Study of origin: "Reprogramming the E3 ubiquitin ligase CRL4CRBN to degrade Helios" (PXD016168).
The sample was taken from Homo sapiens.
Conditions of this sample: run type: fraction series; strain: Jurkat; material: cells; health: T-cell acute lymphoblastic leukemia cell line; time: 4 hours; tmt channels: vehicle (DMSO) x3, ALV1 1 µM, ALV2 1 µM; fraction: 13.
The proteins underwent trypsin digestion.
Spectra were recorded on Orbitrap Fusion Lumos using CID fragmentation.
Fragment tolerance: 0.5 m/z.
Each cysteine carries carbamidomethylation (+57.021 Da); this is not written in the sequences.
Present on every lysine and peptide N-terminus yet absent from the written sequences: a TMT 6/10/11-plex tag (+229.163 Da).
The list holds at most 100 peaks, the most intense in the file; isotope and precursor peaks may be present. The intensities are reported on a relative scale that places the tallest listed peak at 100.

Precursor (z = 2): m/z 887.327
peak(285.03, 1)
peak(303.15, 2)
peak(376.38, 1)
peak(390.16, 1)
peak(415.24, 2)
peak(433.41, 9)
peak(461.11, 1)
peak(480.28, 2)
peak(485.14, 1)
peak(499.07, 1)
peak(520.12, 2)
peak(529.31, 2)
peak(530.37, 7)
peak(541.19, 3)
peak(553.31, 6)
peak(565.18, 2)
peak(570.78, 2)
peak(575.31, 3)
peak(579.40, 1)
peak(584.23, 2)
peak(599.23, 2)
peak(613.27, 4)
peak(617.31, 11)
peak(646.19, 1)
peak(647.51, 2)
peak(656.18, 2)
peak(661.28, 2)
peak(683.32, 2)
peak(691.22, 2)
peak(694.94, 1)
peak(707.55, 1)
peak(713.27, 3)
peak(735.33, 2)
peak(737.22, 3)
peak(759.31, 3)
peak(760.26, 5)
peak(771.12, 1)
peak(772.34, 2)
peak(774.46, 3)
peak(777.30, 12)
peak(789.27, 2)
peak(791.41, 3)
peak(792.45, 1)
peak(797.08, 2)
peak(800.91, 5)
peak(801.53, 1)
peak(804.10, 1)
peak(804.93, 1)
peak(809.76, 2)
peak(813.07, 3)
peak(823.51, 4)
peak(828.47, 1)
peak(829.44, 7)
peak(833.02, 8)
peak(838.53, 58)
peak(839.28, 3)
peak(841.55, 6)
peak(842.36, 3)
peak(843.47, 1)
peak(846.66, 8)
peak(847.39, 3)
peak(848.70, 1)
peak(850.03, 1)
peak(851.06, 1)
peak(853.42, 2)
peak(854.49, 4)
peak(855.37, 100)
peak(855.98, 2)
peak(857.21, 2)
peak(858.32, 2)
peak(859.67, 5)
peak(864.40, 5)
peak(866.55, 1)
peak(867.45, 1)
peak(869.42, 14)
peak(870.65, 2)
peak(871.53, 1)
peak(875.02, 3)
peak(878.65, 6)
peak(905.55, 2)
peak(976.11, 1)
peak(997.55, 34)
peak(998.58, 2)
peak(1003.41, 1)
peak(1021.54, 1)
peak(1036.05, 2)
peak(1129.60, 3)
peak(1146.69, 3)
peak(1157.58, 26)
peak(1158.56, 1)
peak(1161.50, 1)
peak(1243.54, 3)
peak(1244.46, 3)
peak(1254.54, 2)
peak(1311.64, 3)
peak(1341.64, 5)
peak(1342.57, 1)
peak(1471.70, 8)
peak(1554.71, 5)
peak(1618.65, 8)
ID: CANCFDCPGCM(+15.99)H
Assignment confidence: firm, 99%
Competing matches: -
PTMs: oxidation on M11; Molecular formula: C66[13C]4H105N20[15N]O23S5; Monoisotopic mass: 1772.6400 Da; Matched intensity: 27%; Backbone bonds with an ion: 7 of 11; Protein: Dynactin subunit 4 (DCTN4, Q9UJW0); Taxon: Homo sapiens; Observed mass: 1772.639 Da; Termini: one end was not made by the enzyme; Order not shown by the fragments: C1-N3, F5-D6, P8-G9
Annotation: 303.15 (y2) | 433.41 (a2) | 575.31 (b3) | 599.23 (y5-H2O) | 617.31 (y5) | 735.33 (b4) | 759.31 (y6-H2O) | 777.30 (y6) | 854.49 (a5) | 864.40 (b5-H2O) | 997.55 (b6) | 998.58 (b6 M+1) | 1129.60 (a7) | 1157.58 (b7) | 1158.56 (b7 M+1) | 1311.64 (b9) | 1471.70 (b10) | 1618.65 (b11)